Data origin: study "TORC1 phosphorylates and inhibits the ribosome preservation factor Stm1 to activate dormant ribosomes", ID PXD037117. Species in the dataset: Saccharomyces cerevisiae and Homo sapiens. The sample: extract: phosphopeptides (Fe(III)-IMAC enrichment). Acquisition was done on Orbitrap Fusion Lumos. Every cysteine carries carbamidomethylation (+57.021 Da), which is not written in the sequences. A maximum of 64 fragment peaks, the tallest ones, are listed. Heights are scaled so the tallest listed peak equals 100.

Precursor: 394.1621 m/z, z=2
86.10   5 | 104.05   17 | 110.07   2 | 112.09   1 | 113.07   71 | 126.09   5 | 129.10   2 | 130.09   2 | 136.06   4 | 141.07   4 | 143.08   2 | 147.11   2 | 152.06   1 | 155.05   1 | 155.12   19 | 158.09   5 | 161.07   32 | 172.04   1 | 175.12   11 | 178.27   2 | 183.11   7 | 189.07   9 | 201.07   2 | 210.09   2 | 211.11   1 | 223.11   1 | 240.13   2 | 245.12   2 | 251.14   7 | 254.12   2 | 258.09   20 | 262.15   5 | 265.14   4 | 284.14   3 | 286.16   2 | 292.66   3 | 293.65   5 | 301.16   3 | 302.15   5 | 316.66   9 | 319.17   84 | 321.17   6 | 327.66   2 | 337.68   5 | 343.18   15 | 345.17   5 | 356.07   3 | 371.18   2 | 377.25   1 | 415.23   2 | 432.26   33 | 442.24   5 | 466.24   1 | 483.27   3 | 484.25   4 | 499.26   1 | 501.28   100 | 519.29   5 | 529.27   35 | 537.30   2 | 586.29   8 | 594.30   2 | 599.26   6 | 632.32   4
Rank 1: GMS(ph)LGSR, 0.99
Mods: phosphorylation on S3
Elemental formula: C27H51N10O13PS
Share of listed intensity explained: 60%
Cleavages seen: 5 of 6
Observed mass: 786.310 Da
Identified fragments:
m/z 175.12: y(1)
m/z 262.15: y(2)
m/z 319.17: y(3)
m/z 432.26: y(4)
m/z 599.26: y(5)
m/z 189.07: b(2)
m/z 356.07: b(3)
m/z 158.09: y(1)-NH3
m/z 245.12: y(2)-NH3
m/z 301.16: y(3)-H2O
m/z 302.15: y(3)-NH3
m/z 415.23: y(4)-NH3
m/z 501.28: y(5)-H3PO4
m/z 251.14: y(5)-H3PO4++
m/z 632.32: y(6)-H3PO4
m/z 316.66: y(6)-H3PO4++
m/z 258.09: b(3)-H3PO4
m/z 371.18: b(4)-H3PO4
m/z 161.07: a(2)
m/z 345.17: precursor-H3PO4++
m/z 86.10: imm(L/I)
m/z 104.05: imm(M)
m/z 112.09: imm(R-NH3)